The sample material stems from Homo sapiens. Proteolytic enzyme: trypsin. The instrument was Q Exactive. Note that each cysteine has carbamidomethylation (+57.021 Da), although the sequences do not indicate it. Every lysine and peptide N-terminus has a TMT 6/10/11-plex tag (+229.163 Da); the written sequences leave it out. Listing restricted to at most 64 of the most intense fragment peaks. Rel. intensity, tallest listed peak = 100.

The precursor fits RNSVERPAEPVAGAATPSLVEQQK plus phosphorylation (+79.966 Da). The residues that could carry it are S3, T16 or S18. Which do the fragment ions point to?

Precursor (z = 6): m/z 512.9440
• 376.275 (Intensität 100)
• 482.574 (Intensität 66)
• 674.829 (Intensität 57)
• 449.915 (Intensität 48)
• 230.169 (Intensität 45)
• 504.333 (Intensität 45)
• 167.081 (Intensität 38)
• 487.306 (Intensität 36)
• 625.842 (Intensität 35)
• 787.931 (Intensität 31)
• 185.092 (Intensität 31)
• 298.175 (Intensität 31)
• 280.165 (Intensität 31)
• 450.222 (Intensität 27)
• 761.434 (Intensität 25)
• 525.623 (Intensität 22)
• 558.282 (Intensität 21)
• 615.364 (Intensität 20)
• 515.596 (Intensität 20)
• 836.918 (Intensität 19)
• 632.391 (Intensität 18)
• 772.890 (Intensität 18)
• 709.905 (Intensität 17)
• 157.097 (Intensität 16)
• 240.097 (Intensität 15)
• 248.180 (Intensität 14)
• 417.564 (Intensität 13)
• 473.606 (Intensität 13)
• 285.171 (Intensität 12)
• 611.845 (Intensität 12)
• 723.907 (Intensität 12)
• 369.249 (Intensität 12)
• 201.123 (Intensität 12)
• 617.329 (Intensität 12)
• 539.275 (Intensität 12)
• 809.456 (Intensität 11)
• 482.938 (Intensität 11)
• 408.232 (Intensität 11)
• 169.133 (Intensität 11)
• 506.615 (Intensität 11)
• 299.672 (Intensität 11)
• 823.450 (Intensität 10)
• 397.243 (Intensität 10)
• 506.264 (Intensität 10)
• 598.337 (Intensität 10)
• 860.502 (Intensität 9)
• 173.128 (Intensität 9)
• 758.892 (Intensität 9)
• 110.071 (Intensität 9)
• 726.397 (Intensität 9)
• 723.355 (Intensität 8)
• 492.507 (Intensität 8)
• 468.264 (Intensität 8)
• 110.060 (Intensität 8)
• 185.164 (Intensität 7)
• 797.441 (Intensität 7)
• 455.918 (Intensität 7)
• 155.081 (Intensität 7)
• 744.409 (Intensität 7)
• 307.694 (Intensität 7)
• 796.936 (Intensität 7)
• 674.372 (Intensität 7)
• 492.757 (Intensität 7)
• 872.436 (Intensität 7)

Putting the modification on S3 matches b9^3 at 450.222, b10^3 at 482.574 and b9^2 at 674.829; putting it on T16 does not. Agreement with b9^3 at 450.222, b10^3 at 482.574 and b9^2 at 674.829 is found for S3 but not for S18. Modification site S3, peptide RNS[+79.9663]VERPAEPVAGAATPSLVEQQK.

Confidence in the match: high
Peaks accounted for: y1 (376.275), b10^3 (482.574), b9^2 (674.829), whole tag (230.169), y2 (504.333), internal-PS-H2O (167.081), b9-H3PO4^2 (625.842), b13-H3PO4^2 (787.931), internal-PS (185.092), internal-PSL (298.175), internal-PSL-H2O (280.165), b9^3 (450.222), y4 (761.434), b13^3 (558.282), y3-NH3 (615.364), b11^3 (515.596), b13^2 (836.918), y3 (632.391), b11^2 (772.890), internal-PS-CO (157.097), b3-H3PO4^2 (285.171), b11-H3PO4^2 (723.907), internal-SL (201.123), b12^3 (539.275), b14-H3PO4^2 (823.450), internal-PSLV (397.243), y5 (860.502), internal-SL-CO (173.128), b10^2 (723.355), b5-H3PO4 (797.441), y4-NH3 (744.409), b10-H3PO4^2 (674.372), b14^2 (872.436)